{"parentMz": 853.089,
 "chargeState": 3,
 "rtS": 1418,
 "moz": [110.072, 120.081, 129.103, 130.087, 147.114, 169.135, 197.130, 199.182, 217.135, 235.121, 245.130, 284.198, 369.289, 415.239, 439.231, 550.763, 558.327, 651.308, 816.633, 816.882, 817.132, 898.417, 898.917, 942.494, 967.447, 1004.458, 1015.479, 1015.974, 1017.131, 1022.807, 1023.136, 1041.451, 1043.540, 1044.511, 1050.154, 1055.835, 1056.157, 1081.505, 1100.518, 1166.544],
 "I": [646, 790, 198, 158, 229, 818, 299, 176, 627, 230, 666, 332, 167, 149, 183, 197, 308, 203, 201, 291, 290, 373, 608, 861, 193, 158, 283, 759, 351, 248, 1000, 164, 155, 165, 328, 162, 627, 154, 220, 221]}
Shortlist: {"ILGLMPHPEAFNHPTNHPDYTR": "90%"}
Chemical formula: C115H169N33O32S
Theoretical neutral mass: 2556.2332 Da
Explained intensity: 29%
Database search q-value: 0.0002
Protein match: Phosphoribosylformylglycinamidine synthase (C3Y92_11965, A0A4P6HRH7)
Location: 227-248
Stretches of unproven order: I1-G3, L4-M5, P6-H7, P8-H13, P14-H17, P18-D19, Y20-R22
Peak assignments: imm(H) 110.072; imm(F) 120.081; a2 199.182; b3 284.198; int(LGLM) 415.239; y3 439.231; y9(2+) 550.763; y5 651.308; y15(2+) 898.417; y15(2+) isotope 898.917; y17(2+) 1015.479; y9 1100.518

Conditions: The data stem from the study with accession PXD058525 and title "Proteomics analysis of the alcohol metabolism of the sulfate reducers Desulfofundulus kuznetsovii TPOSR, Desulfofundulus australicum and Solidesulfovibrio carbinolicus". Sample conditions: material: cells; genotype: wild type; treatment: electron donor: ethanol; dose: 20 mM; medium: sulfate basal medium with cobalt and vitamin B12; time: mid-exponential phase. Digestion enzyme: trypsin. Instrument: Orbitrap Exploris 480; fragmentation: HCD.